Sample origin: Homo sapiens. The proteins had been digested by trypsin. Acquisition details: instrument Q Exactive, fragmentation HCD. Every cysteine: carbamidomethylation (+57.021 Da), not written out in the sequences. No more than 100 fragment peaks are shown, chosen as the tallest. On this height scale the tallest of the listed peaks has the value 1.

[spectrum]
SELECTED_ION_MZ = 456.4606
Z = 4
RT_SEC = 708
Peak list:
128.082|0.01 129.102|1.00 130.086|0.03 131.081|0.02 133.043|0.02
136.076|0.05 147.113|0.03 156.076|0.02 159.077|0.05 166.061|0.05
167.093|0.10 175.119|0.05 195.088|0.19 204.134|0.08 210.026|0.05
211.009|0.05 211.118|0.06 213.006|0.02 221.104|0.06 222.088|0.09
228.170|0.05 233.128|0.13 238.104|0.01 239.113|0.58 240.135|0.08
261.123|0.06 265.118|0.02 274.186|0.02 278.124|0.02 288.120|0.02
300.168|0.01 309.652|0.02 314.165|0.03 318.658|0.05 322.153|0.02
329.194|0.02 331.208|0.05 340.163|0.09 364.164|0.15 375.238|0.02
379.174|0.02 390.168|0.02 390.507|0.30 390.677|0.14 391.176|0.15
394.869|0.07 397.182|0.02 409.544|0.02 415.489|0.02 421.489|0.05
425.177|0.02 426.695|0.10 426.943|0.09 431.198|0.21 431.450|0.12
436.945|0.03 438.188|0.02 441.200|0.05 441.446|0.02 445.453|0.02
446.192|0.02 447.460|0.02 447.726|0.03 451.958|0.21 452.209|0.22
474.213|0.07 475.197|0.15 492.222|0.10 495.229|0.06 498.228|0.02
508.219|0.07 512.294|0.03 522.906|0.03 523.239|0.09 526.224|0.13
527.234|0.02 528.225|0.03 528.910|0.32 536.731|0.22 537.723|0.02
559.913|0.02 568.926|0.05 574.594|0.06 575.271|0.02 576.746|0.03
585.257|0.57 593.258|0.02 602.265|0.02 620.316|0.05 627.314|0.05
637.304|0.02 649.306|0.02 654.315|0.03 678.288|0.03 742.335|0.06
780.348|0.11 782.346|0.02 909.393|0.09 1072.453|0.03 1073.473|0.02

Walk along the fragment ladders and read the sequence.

Neutral mass 1821.813 Da (precursor m/z 456.4606, 4+).

y series, reading in from the C-terminus, initial value water plus a proton (19.018):
y1 147.113: +128.095 = K
y2 204.134: +57.021 = G
y3 364.164: +160.030 = C(+57.02)
y4 492.222: +128.058 = Q
y5 620.316: +128.094 = K
y6 780.348: +160.032 = C(+57.02)
y7 909.393: +129.045 = E
y8 1072.453: +163.060 = Y
Delta mass, final y ion to intact peptide (MH+): 750.37 = an open gap

Reading from the N-terminal end, the b series starts at a proton (1.007):
b2 239.113: +238.106 = a mass that would fit H + T
b3 340.163: +101.050 = T
b4 397.182: +57.019 = G
b5 526.224: +129.042 = E
b6 654.315: +128.091 = K

Given the precursor mass, the b ion at 654.315 and the y ion at 1072.453 break bonds that are 97.06 apart: P

Result: [gap 238.106]TGEKPYECKQCGK, incomplete where a mass is shown.

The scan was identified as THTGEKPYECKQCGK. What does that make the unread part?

238.106 Da is TH, whose residues add up to 238.107.
Peptide mass: 1821.814 Da (calculated).

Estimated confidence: 0.99
Matched peaks: {"129.102": "y(1)-H2O", "130.086": "y(1)-NH3", "131.081": "internal TG-CO", "133.043": "imm(C(cam))", "136.076": "imm(Y)", "147.113": "y(1)", "159.077": "internal TG", "204.134": "y(2)", "211.118": "a(2)", "221.104": "b(2)-H2O", "233.128": "internal PY-CO", "238.104": "y(4)-NH3^2+", "239.113": "b(2)", "261.123": "internal PY", "288.120": "internal TGE", "318.658": "b(6)-H2O^2+", "322.153": "b(3)-H2O", "340.163": "b(3)", "364.164": "y(3)", "379.174": "b(4)-H2O", "390.168": "internal PYE", "390.507": "y(9)^3+", "390.677": "y(6)^2+", "391.176": "y(6)^2+ isotope", "397.182": "b(4)", "425.177": "internal HTGE", "431.198": "y(14)^4+", "431.450": "y(14)^4+ isotope", "446.192": "y(7)-H2O^2+", "451.958": "p-H2O^4+", "452.209": "p-NH3^4+", "474.213": "y(4)-H2O", "475.197": "y(4)-NH3", "492.222": "y(4)", "495.229": "y(12)^3+", "498.228": "a(5)", "508.219": "b(5)-H2O", "526.224": "b(5)", "528.910": "y(13)^3+", "536.731": "y(8)^2+", "574.594": "y(14)^3+", "576.746": "y(9)-NH3^2+", "585.257": "y(9)^2+", "593.258": "b(10)-H2O^2+", "620.316": "y(5)", "649.306": "y(10)^2+", "654.315": "b(6)", "678.288": "internal PYECK", "742.335": "y(12)^2+", "780.348": "y(6)", "909.393": "y(7)", "1072.453": "y(8)"}